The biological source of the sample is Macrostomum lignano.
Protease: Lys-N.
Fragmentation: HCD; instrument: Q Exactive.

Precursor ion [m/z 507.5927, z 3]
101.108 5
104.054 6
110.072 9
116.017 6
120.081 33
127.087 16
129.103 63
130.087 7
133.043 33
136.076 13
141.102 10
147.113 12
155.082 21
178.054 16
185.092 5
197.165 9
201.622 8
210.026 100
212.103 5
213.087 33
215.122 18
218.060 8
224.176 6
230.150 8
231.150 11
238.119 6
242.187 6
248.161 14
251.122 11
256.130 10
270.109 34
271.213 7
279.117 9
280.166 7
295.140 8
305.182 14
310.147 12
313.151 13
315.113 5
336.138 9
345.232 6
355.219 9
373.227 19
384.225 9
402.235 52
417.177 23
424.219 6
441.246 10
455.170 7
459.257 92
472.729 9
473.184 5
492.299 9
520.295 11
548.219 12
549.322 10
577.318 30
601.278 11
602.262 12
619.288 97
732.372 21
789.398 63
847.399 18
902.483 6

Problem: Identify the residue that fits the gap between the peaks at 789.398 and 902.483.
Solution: The gap is 113.085, which matches leucine or isoleucine (L/I), residue mass 113.084.

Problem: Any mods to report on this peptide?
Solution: The answer is yes: carbamidomethylation on C9.

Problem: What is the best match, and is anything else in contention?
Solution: KIMFGPDIC(cam)GPGTK
Estimated confidence: 99%

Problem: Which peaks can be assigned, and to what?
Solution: a1 (101.108), imm M (104.054), imm F (120.081), internal-GP-28 (127.087), y1-18 (129.103), y1-17 (130.087), imm C(cam) (133.043), y1 (147.113), internal-GP (155.082), internal-PD-28 (185.092), y4^2 (201.622), internal-GPG (212.103), internal-PD (213.087), internal-C(cam)G (218.060), b2-18 (224.176), y2-18 (230.150), internal-PGT-18 (238.119), b2 (242.187), y2 (248.161), internal-MF-28 (251.122), internal-PGT (256.130), internal-GPD (270.109), internal-MF (279.117), y3 (305.182), y6^2 (310.147), internal-GPGT (313.151), internal-C(cam)GP (315.113), internal-MFG (336.138), a3 (345.232), b3-18 (355.219), b3 (373.227), y4-18 (384.225), y4 (402.235), internal-FGPD (417.177), y5-18 (441.246), y5 (459.257), y9^2 (472.729), a4 (492.299), b4 (520.295), a5 (549.322), b5 (577.318), y6-18 (601.278), y6-17 (602.262), y6 (619.288), y7 (732.372), b7 (789.398), y8 (847.399), b8 (902.483)

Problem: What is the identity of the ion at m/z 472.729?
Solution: Ion: y9^2. m/z: 472.729. Corresponds to the last 9 residues (PDICGPGTK), charge 2+.

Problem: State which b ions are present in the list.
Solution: b2, b3, b4, b5, b7 and b8.

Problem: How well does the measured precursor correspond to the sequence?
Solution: That is an error of +2.3 ppm, since the calculated m/z is 507.5915.